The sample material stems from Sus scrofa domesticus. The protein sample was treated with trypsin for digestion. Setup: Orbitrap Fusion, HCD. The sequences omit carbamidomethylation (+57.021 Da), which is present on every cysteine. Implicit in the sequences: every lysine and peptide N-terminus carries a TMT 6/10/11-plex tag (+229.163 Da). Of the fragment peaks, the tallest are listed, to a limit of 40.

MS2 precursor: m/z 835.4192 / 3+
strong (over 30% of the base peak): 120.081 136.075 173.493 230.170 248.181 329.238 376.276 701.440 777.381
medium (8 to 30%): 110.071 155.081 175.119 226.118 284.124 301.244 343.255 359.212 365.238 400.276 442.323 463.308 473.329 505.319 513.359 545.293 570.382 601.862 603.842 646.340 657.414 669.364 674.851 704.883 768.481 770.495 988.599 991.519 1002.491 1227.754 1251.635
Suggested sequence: EWTMPQPGPPYDVQVFEVR, 99%
Calculated mass: 2503.2409 Da | Precursor error: -2.0 ppm | Cleavages seen: 9 of 18 | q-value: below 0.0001 | Residues whose order the peaks leave open: P5-Q6, P7-G8, P10-Y11, D12-V18
Annotated peaks:
120.081,imm F
136.075,imm Y
175.119,y1
230.170,whole tag
359.212,b1
545.293,b2
646.340,b3
674.851,y11^2
777.381,b4
991.519,y8
1002.491,b6
1251.635,y10